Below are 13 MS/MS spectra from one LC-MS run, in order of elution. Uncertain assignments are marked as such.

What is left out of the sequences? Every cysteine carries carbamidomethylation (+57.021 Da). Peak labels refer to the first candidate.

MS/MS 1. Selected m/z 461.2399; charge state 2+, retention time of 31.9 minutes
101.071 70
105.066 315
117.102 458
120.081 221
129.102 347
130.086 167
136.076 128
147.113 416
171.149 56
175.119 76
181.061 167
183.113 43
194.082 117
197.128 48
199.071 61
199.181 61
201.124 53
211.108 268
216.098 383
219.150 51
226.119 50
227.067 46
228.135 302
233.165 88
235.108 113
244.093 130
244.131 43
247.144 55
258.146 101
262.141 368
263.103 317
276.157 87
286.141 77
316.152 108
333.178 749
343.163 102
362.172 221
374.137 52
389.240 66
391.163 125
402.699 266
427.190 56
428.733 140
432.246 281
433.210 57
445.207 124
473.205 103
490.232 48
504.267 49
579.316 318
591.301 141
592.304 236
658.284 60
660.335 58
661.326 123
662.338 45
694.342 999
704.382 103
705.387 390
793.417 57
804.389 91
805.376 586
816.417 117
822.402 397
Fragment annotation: 694.342: y6+, 333.178: y3+, 805.376: y7-NH3+, 147.113: y1+, 822.402: y7+, 216.098: internal QD-CO, 262.141: y2+, 129.102: y1-H2O+, 579.316: y5+, 263.103: internal DF, 228.135: b2+, 432.246: y4+, 211.108: b2-NH3+, 402.699: y7-H2O++, 120.081: immonium F, 362.172: internal DFV, 130.086: y1-NH3+, 244.093: internal QD, 391.163: internal QDF, 235.108: internal DF-CO, 316.152: y3-NH3+, 473.205: b4-NH3+, 343.163: b3+, 804.389: y7-H2O+, 286.141: internal VAD, 101.071: immonium Q, 660.335: b6+, 433.210: internal DFVA, 247.144: internal FV, 219.150: internal FV-CO, 490.232: b4+, 244.131: y2-H2O+
Possible peptides:
  VQDFVADK [99%]
Explained intensity: 68%
Observed mass: 920.465 Da

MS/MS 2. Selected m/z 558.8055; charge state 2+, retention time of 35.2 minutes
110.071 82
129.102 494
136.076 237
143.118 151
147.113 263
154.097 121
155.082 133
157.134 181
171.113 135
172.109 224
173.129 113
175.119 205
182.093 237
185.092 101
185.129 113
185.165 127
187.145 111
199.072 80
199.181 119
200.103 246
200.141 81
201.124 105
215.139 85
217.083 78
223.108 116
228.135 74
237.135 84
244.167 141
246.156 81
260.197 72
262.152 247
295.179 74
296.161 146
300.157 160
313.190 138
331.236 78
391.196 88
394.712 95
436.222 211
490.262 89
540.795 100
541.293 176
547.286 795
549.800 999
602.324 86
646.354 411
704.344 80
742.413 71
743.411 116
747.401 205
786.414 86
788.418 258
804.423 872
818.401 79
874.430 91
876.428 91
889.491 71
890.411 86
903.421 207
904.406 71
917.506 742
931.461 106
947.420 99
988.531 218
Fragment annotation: 549.800: p-H2O++, 804.423: y8+, 547.286: y5+, 917.506: y9+, 646.354: y6+, 262.152: y2+, 200.103: b2+, 182.093: b2-H2O+, 172.109: a2+, 175.119: y1+, 747.401: y7+, 157.134: internal AL-CO, 143.118: internal LG-CO, 296.161: b3-NH3+, 313.190: b3+, 171.113: internal LG, 173.129: internal TV-CO, 185.129: internal AL, 201.124: internal TV, 490.262: y4+, 391.196: y3+, 786.414: y8-H2O+, 199.072: internal ES-H2O, 217.083: internal ES, 295.179: b3-H2O+
Possible peptides:
  QALGTVGVESR [99%]
Explained intensity: 57%
Observed mass: 1115.596 Da

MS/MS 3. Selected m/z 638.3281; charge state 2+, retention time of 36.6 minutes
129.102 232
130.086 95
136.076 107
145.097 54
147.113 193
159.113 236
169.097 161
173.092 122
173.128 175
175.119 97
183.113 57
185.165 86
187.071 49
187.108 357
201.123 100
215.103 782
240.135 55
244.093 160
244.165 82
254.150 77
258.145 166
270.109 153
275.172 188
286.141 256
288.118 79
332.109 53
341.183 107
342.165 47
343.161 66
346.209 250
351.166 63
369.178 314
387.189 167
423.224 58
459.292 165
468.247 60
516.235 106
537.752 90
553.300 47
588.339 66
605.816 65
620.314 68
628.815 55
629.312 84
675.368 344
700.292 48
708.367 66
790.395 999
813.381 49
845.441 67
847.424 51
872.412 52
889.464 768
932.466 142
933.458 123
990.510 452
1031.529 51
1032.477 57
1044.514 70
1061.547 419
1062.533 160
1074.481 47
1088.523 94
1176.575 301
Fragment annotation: 790.395: y7+, 215.103: b2+, 889.464: y8+, 990.510: y9+, 1061.547: y10+, 187.108: a2+, 369.178: b4-H2O+, 1176.575: y11+, 286.141: b3+, 346.209: y3+, 129.102: y1-H2O+, 147.113: y1+, 275.172: y2+, 173.128: internal TV-CO, 387.189: b4+, 258.145: a3+, 459.292: y4+, 270.109: internal DAT-H2O, 173.092: internal AT, 201.123: internal TV, 130.086: y1-NH3+, 288.118: internal DAT, 1044.514: y10-NH3+, 468.247: b5-H2O+, 183.113: internal TV-H2O, 145.097: internal AT-CO, 332.109: internal ESD, 187.071: internal DA
Possible peptides:
  VDATVESDLAQK [99%]
Explained intensity: 68%
Observed mass: 1274.642 Da

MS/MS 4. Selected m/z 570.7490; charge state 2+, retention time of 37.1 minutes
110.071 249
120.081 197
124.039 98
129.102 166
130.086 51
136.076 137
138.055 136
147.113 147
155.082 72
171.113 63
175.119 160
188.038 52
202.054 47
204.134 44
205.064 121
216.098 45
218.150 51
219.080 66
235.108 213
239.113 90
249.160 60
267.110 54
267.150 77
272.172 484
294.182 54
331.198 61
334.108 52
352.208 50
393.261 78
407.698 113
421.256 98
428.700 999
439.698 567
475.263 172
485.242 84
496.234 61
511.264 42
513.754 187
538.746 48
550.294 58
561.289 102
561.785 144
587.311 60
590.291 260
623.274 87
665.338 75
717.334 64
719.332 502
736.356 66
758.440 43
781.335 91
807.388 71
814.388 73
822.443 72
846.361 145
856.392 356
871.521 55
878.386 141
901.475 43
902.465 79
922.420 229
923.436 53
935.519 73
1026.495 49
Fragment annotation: 719.332: y6-NH3+, 922.420: y8+, 129.102: y1-H2O+, 147.113: y1+, 623.274: y5+, 155.082: b2-CH4SO+, 807.388: y7+, 219.080: b2+, 736.356: y6+, 334.108: b3+, 130.086: y1-NH3+
Possible peptides:
  AM[Oxidation]DALSEMEK [90%]
Explained intensity: 18%
Observed mass: 1139.483 Da

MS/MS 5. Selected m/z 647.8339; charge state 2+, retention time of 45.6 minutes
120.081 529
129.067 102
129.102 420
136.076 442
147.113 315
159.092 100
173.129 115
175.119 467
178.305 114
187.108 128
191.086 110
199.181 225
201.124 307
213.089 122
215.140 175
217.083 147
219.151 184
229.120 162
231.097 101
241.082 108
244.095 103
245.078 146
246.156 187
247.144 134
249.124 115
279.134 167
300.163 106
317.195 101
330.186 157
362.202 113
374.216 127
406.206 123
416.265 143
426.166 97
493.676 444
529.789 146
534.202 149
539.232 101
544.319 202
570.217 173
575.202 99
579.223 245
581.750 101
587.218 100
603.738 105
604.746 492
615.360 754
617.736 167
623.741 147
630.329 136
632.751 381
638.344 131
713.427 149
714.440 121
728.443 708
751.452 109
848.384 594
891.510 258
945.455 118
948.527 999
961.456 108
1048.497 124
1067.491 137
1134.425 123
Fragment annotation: 948.527: y9+, 615.360: y6+, 728.443: y7+, 175.119: y1+, 136.076: immonium Y, 891.510: y8+, 544.319: y5+, 246.156: y2+, 416.265: y4+, 191.086: a2+, 961.456: b9-NH3+, 300.163: y3-NH3+, 317.195: y3+
Possible peptides:
  MSQGYLAQVAAR [65%]
  MSQGYIAQVAAR [35%]
Observed mass: 1293.653 Da

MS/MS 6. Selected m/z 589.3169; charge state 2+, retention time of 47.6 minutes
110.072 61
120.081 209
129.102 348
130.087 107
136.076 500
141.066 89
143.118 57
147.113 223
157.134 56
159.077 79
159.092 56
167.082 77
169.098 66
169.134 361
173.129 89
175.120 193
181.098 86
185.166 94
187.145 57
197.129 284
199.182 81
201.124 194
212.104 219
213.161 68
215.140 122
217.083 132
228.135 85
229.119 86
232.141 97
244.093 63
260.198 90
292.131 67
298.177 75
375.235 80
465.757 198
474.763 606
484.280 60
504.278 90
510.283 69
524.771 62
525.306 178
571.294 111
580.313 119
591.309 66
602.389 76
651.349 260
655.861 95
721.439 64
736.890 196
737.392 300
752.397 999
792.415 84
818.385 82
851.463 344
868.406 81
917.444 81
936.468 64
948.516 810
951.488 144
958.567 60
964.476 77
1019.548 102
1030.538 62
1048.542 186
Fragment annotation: 752.397: y6+, 948.516: y8+, 474.763: y8++, 169.134: internal PV-CO, 851.463: y7+, 197.129: internal PV, 651.349: y5+, 212.104: b3-H2O+, 120.081: immonium F, 465.757: y8-H2O++, 201.124: internal VT, 175.120: y1+, 217.083: internal ES, 580.313: p-H2O++, 1019.548: y9+, 504.278: y4+, 173.129: internal VT-CO, 141.066: b2-H2O+, 375.235: y3+, 159.077: b2+, 298.177: internal PVT, 510.283: y9++, 169.098: internal AP
Possible peptides:
  ASAPVTFESIR [99%]
Explained intensity: 55%
Observed mass: 1176.619 Da

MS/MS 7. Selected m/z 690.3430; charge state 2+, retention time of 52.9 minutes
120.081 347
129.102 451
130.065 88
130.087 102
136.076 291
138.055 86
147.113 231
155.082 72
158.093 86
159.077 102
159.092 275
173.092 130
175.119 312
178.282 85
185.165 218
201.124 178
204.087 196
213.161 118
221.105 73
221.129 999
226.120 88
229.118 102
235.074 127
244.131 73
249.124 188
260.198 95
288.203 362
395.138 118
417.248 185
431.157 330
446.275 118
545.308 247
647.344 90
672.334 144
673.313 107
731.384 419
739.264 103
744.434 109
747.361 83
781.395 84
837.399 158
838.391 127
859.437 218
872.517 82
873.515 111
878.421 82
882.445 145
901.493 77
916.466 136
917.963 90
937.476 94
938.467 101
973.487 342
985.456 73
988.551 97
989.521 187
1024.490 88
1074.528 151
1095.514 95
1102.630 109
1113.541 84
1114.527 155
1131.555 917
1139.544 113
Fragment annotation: 221.129: a2+, 1131.555: y9+, 731.384: y5+, 288.203: y2+, 120.081: immonium F, 973.487: y7+, 175.119: y1+, 159.092: immonium W, 545.308: y4+, 859.437: y6+, 249.124: b2+, 417.248: y3+, 1114.527: y9-NH3+, 1074.528: y8+, 159.077: internal GT, 158.093: y1-NH3+, 1113.541: y9-H2O+
Possible peptides:
  TFGTNQWQELR [99%]
Explained intensity: 47%
Observed mass: 1378.671 Da

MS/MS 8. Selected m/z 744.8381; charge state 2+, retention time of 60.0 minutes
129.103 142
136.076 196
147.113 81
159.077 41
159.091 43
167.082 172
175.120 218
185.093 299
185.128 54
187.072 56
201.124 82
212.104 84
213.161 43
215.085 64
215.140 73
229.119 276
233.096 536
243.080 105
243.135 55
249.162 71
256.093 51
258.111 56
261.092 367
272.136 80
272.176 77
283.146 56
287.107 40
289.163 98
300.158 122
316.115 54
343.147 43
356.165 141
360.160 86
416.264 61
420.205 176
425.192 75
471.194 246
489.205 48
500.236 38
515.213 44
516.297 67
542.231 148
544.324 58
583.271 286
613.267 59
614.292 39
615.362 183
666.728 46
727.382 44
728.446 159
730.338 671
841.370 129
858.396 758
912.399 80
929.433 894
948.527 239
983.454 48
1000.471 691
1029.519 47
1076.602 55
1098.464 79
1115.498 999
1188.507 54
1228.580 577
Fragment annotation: 1115.498: y9+, 929.433: y7+, 858.396: y6+, 1000.471: y8+, 730.338: y5+, 1228.580: y10+, 233.096: a2+, 261.092: b2+, 583.271: y4+, 229.119: internal LD, 471.194: b4-H2O+, 175.120: y1+, 136.076: immonium Y, 420.205: y3+, 542.231: b5-H2O+, 356.165: b3-H2O+, 841.370: y6-NH3+, 300.158: internal LDA, 243.080: b2-H2O+, 289.163: y2+, 360.160: internal MLD, 201.124: internal LD-CO, 912.399: y7-NH3+, 272.136: y2-NH3+, 1098.464: y9-NH3+, 613.267: b6-H2O+, 258.111: internal DAA, 187.072: internal DA, 983.454: y8-NH3+, 489.205: b4+, 159.077: internal DA-CO
Possible peptides:
  EMLDAAQFYMNR [99%]
Explained intensity: 75%
Observed mass: 1487.662 Da

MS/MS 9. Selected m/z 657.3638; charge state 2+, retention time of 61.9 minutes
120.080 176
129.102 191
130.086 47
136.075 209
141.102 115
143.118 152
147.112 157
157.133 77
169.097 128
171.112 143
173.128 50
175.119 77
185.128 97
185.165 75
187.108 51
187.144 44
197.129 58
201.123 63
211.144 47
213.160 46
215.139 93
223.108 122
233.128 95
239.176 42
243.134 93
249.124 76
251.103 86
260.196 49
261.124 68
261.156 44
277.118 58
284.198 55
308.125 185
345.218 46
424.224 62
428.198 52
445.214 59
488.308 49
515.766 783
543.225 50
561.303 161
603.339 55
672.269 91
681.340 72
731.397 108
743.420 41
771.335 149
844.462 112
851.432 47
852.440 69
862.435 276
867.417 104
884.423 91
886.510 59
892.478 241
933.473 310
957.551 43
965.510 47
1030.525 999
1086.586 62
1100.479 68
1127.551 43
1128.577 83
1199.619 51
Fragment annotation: 1030.525: y9+, 515.766: y9++, 933.473: y8+, 862.435: y7+, 129.102: y1-H2O+, 147.112: y1+, 143.118: a2+, 171.112: b2+, 169.097: internal PA, 141.102: internal PA-CO, 731.397: y6+, 672.269: internal PAMQDE, 185.165: internal VL-CO, 603.339: y5+, 284.198: b3+, 428.198: internal PAMQ, 543.225: internal PAMQD, 260.196: y2+, 488.308: y4+, 130.086: y1-NH3+, 211.144: internal IP, 213.160: internal VL
Possible peptides:
  GLIPAMQDEVLK [99%]
Explained intensity: 53%
Observed mass: 1312.713 Da

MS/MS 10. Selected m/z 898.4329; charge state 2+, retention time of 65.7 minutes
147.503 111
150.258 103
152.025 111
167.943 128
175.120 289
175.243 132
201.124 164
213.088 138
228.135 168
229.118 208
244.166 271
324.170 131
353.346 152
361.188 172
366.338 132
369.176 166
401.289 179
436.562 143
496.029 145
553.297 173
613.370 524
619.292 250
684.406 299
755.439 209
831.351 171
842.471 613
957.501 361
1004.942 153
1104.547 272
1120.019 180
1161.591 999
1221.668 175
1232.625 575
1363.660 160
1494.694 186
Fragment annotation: 1161.591: y11+, 842.471: y8+, 1232.625: y12+, 613.370: y5+, 957.501: y9+, 684.406: y6+, 175.120: y1+, 755.439: y7+, 229.118: internal LD, 1494.694: y14+, 401.289: y3+, 201.124: internal LD-CO, 213.088: internal PD
Possible peptides:
  GMLDM[Oxidation]AGFDSAAPDIIR [75%]
  GM[Oxidation]LDMAGFDSAAPDIIR [15%]
Observed mass: 1794.851 Da

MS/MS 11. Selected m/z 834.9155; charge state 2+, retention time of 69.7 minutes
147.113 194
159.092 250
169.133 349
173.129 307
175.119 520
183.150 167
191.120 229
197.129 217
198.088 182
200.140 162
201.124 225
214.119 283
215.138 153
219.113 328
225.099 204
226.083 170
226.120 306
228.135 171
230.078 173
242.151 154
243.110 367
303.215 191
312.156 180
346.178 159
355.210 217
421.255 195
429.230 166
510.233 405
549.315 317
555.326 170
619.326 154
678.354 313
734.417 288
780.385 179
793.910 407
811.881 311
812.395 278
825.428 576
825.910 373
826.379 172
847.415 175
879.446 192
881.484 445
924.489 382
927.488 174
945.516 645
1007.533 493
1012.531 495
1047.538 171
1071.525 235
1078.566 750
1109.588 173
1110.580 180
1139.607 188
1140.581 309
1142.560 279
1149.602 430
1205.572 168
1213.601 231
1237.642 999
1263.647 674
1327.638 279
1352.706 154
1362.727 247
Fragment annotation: 1078.566: y9-CH4SO+, 1263.647: y11-CH4SO+, 825.428: y6+, 175.119: y1+, 1007.533: y8-CH4SO+, 1149.602: y10-CH4SO+, 510.233: b5-NH3+, 924.489: y7+, 825.910: p-H2O++, 243.110: b2+, 549.315: y4+, 678.354: y5+, 1142.560: y9+, 1327.638: y11+, 1071.525: y8+, 1213.601: y10+, 225.099: b2-H2O+, 826.379: b8-H2O+, 226.083: b2-NH3+
Possible peptides:
  QNVNAAM[Oxidation]VFEFLNR [99%]
Explained intensity: 38%
Observed mass: 1667.816 Da

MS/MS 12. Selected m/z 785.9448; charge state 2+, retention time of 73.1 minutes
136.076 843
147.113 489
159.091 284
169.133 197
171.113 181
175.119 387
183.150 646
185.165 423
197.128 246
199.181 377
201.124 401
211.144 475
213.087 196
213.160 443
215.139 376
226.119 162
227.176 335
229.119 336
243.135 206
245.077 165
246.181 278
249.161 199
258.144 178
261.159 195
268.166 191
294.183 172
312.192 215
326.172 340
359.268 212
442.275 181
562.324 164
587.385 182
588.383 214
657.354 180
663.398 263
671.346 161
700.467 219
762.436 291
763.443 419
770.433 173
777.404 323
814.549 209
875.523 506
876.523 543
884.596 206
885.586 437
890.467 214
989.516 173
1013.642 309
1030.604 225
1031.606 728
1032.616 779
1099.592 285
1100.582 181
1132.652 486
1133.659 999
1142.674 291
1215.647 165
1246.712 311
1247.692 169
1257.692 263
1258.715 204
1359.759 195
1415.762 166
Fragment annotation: 147.113: y1+, 246.181: y2+, 700.467: y6+, 359.268: y3+, 884.596: y8+, 587.385: y5+
Possible peptides:
  GVGTDEQALIDIIVK [90%]
Explained intensity: 8%
Observed mass: 1569.875 Da

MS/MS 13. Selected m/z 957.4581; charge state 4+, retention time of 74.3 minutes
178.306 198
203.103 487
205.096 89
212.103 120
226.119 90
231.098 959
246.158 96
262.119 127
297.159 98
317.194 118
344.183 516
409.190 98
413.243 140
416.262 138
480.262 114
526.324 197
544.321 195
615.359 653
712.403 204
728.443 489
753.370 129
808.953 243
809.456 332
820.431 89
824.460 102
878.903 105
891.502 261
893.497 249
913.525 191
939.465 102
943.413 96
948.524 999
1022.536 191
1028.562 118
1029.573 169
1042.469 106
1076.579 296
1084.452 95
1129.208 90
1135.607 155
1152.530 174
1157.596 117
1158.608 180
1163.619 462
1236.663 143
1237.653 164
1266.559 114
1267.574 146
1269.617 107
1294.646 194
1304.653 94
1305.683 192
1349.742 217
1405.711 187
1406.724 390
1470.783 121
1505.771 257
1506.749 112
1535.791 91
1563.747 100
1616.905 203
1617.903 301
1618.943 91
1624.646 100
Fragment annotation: 948.524: y9+, 231.098: b2+, 615.359: y6+, 344.183: b3+, 728.443: y7+, 203.103: a2+, 1163.619: y11+, 1076.579: y10+, 891.502: y8+, 1505.771: y14+, 544.321: y5+, 1294.646: y12+, 416.262: y4+, 753.370: y14++, 212.103: internal PN, 317.194: y3+, 1042.469: y28+++, 246.158: y2+
Possible peptides:
  TELVDGSYYSQTHNIQDDPASPNMSQGYLAQVAAR [55%]
  TELVDGSYYSQTHNIQDDPASPNMSQGYIAQVAAR [30%]
Observed mass: 3825.803 Da

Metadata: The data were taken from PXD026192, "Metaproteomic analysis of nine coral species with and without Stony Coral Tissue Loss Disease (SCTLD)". Recorded for this sample: organism: Diploria labyrinthiformis; material: coral nubbin (tissue with skeleton). The digest was prepared with trypsin. Acquisition was done on Orbitrap Fusion Lumos.